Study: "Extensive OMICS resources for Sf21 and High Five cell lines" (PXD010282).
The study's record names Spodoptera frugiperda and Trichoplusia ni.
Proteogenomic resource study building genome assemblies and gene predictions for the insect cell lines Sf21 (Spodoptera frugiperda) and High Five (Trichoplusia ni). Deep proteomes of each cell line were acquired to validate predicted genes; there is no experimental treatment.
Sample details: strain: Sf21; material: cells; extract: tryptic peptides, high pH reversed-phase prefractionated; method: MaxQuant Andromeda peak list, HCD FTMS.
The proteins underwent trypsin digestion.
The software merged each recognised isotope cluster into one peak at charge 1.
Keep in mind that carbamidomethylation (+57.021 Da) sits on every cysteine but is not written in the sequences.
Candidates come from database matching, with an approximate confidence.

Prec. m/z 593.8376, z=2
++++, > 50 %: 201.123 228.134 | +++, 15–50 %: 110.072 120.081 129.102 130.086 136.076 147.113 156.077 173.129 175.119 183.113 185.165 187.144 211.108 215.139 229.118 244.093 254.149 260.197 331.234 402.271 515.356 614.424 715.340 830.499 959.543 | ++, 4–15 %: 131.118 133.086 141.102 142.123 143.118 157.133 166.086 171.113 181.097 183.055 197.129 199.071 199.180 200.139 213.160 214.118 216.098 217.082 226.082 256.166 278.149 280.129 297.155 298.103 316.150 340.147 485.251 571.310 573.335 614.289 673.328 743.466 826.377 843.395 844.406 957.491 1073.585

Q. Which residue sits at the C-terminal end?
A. Residue: lysine (K).

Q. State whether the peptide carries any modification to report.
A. No, none.

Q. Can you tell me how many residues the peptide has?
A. 11 residues in total.

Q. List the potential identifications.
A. INESEVLAAIK
Probability: 99%
Could also be: none

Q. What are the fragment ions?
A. 129.102 y1-H2O, 130.086 y1-NH3, 147.113 y1, 200.139 a2, 211.108 b2-NH3, 228.134 b2, 256.166 internal LAA, 260.197 y2, 316.150 internal SEV, 331.234 y3, 340.147 b3-NH3, 402.271 y4, 515.356 y5, 614.424 y6, 743.466 y7, 830.499 y8, 959.543 y9, 1073.585 y10

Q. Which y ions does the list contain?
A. y1, y2, y3, y4, y5, y6, y7, y8, y9 and y10.

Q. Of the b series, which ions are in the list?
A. b2.

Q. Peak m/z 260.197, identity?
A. Peak m/z 260.197 -> y2: the last 2 residues (IK), charge 1+.

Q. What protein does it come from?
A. Calcineurin-binding protein cabin-1-like (LOC118277844, A0A9R0DGQ6, Spodoptera frugiperda), residues 662 to 672 (shared; other genes: 1).